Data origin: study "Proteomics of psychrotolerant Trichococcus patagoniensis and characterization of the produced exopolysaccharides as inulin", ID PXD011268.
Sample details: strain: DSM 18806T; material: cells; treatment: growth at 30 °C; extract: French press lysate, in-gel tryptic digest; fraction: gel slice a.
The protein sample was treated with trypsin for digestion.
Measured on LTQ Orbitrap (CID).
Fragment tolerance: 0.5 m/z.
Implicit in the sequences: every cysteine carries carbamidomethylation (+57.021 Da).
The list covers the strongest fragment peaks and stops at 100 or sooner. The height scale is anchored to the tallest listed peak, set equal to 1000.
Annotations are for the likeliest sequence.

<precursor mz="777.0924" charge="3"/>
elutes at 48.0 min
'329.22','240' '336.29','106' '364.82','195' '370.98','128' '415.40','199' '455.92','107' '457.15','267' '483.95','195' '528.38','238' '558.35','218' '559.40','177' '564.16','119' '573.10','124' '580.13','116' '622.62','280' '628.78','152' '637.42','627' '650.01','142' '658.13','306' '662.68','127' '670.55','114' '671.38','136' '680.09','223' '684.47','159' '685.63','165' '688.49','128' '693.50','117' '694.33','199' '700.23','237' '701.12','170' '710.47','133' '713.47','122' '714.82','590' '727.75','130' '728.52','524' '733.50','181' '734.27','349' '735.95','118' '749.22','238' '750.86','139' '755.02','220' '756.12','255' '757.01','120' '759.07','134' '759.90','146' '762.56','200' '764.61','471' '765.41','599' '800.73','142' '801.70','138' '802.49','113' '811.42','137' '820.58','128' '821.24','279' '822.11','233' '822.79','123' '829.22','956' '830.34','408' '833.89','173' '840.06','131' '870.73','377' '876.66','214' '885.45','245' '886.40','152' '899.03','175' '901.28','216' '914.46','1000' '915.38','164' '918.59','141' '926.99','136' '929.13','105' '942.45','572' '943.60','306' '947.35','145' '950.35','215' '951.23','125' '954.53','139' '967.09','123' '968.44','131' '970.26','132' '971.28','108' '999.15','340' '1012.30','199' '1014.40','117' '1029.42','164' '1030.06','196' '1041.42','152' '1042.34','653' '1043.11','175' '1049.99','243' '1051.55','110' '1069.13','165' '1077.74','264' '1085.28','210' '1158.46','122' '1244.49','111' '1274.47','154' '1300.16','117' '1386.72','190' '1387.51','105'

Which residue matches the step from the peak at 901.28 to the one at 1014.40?
Taking the difference yields 113.12, in agreement with leucine or isoleucine (L/I), residue mass 113.08.

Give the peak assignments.
901.28 y8, 1014.40 y9, 829.22 y16^2, 658.13 b13^2, 714.82 b14^2, 1042.34 b20^2, 558.35 b5-H2O

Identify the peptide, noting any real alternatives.
1. KSVFNPSIGSQVAINDIEALAR (98%)

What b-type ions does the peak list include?
b13, b14 and b20.

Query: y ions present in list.
y8, y9 and y16.

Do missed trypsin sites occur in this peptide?
Yes; the enzyme missed 1, after K1.